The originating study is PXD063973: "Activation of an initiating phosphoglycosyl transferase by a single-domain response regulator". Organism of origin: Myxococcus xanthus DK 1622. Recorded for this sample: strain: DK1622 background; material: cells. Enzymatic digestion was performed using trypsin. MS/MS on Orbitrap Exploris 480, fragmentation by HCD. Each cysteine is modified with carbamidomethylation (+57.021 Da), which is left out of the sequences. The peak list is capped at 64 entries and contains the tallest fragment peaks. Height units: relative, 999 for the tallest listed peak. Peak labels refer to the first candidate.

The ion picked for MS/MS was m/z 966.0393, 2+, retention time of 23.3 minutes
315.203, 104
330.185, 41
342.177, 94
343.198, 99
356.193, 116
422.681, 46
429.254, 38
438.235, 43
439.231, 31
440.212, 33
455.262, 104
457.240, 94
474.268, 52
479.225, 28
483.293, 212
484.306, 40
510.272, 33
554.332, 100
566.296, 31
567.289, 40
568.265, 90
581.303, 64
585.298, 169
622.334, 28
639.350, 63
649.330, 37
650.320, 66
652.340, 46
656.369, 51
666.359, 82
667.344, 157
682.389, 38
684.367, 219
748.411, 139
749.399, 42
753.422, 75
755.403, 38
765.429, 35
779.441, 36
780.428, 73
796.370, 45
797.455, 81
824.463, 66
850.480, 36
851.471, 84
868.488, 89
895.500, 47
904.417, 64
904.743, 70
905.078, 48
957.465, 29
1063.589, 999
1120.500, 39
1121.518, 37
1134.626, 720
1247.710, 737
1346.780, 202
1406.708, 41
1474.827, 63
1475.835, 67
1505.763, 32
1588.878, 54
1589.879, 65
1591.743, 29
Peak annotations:
315.20 → y3+
483.29 → y5+
554.33 → y6+
682.39 → y7+
753.42 → y8+
824.46 → y9+
895.50 → y10+
1063.59 → y12+
1134.63 → y13+
1247.71 → y14+
1346.78 → y15+
1474.83 → y16+
1588.88 → y17+
343.20 → b3+
457.24 → b4+
585.30 → b5+
684.37 → b6+
797.46 → b7+
868.49 → b8+
439.23 → b4-H2O+
440.21 → b4-NH3+
567.29 → b5-H2O+
666.36 → b6-H2O+
667.34 → b6-NH3+
779.44 → b7-H2O+
780.43 → b7-NH3+
850.48 → b8-H2O+
656.37 → a6+
342.18 → internal NQV
356.19 → internal QLN
455.26 → internal LNQV
1475.84 → y16+ isotope
1589.88 → y17+ isotope
Assignment: TQLNQVIAPAAAAQAPAPAK
Certainty: 99%
Modifications: none
Share of listed intensity explained: 77%
Cleavages seen: 13 of 19
Organism: Myxococcus xanthus
Observed mass: 1930.064 Da